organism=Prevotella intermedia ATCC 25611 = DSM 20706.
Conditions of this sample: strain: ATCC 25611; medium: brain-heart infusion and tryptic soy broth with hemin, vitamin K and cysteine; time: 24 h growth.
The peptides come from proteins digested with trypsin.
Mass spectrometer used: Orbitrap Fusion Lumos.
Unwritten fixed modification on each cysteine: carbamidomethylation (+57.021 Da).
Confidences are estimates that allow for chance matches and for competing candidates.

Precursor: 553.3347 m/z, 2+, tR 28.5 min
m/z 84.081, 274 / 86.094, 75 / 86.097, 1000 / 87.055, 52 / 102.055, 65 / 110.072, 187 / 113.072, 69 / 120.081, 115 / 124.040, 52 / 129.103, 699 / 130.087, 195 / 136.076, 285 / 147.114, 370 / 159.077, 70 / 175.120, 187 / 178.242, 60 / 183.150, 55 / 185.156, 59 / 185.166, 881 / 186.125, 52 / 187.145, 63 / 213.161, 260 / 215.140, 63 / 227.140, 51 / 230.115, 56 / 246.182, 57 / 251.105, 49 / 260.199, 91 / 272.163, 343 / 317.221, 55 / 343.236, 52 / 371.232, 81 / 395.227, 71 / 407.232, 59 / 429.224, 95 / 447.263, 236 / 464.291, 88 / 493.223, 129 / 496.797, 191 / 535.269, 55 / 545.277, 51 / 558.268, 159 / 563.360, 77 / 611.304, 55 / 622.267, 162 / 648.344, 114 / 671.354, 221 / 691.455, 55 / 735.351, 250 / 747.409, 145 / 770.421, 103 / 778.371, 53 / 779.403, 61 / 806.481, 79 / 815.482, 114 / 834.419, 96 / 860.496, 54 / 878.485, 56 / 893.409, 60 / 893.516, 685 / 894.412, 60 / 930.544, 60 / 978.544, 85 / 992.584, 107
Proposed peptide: IVSDKVFAVK (high, 99%)
Modifications: none; Calculated monoisotopic mass: 1104.6543 Da; Mass error: +0.5 ppm; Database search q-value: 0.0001; Order taken from the database: none
Ion assignments: y1 = 147.114, y2 = 246.182, y3 = 317.221, y4 = 464.291, y5 = 563.360, y6 = 691.455, y7 = 806.481, y8 = 893.516, y8^2+ = 447.263, y9 = 992.584, y9^2+ = 496.797, b2 = 213.161, b5^2+ = 272.163, b7^2+ = 395.227, b8 = 860.496, y1-H2O = 129.103, y1-NH3 = 130.087, a2 = 185.166, Imm-K-NH3 = 84.081, Imm-L/I = 86.097, Imm-F = 120.081